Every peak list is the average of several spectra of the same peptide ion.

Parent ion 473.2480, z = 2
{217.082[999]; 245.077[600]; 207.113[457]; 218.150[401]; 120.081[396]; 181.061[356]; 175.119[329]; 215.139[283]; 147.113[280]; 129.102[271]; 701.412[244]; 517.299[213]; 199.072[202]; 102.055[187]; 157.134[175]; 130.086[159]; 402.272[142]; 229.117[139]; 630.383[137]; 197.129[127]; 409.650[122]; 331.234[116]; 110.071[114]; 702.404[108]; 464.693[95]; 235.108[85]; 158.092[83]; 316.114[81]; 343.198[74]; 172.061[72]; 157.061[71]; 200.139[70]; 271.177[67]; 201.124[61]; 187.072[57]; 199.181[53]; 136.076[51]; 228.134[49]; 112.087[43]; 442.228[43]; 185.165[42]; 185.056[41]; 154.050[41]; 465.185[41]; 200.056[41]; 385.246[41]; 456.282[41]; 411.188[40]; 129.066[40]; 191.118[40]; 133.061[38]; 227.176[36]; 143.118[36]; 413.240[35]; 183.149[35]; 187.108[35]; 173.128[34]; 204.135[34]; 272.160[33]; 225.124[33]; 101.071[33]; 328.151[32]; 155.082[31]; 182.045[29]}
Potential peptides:
  DEALDAIAK - 0.99
Mods: none; Elemental formula: C40H68N10O16; Calculated monoisotopic mass: 944.4815 Da; Intensity explained: 47%; Order not shown by the fragments: D1-E2
Annotation: imm E = 102.06, y1-H2O = 129.10, y1-NH3 = 130.09, y1 = 147.11, internal DA = 187.07, y2-H2O = 200.14, y2-NH3 = 201.12, a2 = 217.08, y2 = 218.15, internal LD = 229.12, b2 = 245.08, b3 = 316.11, y3 = 331.23, y4-NH3 = 385.25, y4 = 402.27, b4-H2O = 411.19, internal LDAI = 413.24, y5 = 517.30, y6 = 630.38

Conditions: In terms of species, the sample is from Escherichia coli. Fragment ions were generated by HCD.